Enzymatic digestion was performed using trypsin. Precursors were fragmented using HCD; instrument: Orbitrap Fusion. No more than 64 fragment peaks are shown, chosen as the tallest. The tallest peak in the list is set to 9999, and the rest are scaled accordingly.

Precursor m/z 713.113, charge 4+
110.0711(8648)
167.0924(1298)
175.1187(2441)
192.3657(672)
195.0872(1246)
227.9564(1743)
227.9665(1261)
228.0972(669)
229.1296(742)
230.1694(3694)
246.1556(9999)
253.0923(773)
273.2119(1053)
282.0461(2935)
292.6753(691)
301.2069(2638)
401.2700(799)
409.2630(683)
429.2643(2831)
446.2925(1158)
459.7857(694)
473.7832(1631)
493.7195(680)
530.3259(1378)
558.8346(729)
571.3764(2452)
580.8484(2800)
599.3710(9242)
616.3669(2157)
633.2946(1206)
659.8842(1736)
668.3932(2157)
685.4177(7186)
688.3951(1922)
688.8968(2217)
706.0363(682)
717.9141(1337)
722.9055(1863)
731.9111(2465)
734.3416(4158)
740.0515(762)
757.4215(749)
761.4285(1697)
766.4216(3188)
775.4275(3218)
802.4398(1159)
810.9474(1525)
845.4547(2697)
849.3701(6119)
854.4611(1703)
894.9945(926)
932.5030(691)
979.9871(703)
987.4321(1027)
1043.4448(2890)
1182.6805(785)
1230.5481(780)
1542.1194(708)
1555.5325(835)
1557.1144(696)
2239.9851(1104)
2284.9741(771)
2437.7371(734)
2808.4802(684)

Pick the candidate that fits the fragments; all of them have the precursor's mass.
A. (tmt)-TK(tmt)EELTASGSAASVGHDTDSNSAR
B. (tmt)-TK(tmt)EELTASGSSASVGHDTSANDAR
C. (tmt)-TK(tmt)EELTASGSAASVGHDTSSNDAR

Candidate B. Matched b and y ions stand at 10 for A, 20 for B and 10 for C.

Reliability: very strong
Identified fragments: immonium H = 110.0711, internal-GH-CO = 167.0924, y1 = 175.1187, internal-GH = 195.0872, y2-NH3 = 229.1296, cleaved tag = 230.1694, y2 = 246.1556, internal-HD = 253.0923, b3^2 = 409.2630, b4^2 = 473.7832, y9^2 = 493.7195, b5^2 = 530.3259, b6^2 = 580.8484, b7^2 = 616.3669, y6 = 633.2946, b8^2 = 659.8842, b9^2 = 688.3951, b9^2 M+1 = 688.8968, b17^3 = 706.0363, b10-H2O^2 = 722.9055, b10^2 = 731.9111, y7 = 734.3416, b11-H2O^2 = 766.4216, b11^2 = 775.4275, b12-NH3^2 = 802.4398, b12^2 = 810.9474, b13-H2O^2 = 845.4547, y8 = 849.3701, b13^2 = 854.4611, b14-H2O^2 = 894.9945, b15^2 = 932.5030, y10 = 1043.4448